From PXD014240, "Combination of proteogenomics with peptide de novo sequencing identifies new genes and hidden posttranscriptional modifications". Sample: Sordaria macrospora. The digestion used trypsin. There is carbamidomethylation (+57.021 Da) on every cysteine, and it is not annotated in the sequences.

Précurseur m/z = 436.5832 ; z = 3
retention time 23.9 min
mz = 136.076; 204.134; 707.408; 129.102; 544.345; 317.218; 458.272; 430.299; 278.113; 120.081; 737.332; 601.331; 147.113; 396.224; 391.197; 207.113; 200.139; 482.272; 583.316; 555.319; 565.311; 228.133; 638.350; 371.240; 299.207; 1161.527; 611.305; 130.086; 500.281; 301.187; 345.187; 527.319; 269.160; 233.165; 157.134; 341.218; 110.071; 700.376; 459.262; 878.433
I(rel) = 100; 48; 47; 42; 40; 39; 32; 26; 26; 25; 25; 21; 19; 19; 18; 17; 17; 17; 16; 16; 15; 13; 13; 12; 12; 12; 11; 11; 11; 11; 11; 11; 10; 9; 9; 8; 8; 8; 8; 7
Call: KAVNSTYNLLGK (almost certain)
Precursor mass error: +2.5 ppm
Protein match: Putative signalling cascade component (pro40, Q6KCN9)
Residues: 1045-1056
Neutral mass: 1306.728 Da
Stretches of unproven order: K1-A2, N4-S5
Peaks accounted for:
- y1, 147.11
- y2, 204.13
- y3, 317.22
- y4, 430.30
- y5, 544.35
- y6, 707.41
- b2, 200.14
- b3, 299.21
- b5, 500.28
- b6, 601.33
- b8, 878.43
- y1-H2O, 129.10
- y1-NH3, 130.09
- y5-NH3, 527.32
- b4-NH3, 396.22
- b5-H2O, 482.27
- b6-H2O, 583.32
- internal-NL, 228.13
- internal-YN, 278.11
- internal-NLL, 341.22
- internal-YNL, 391.20
- Imm-Y, 136.08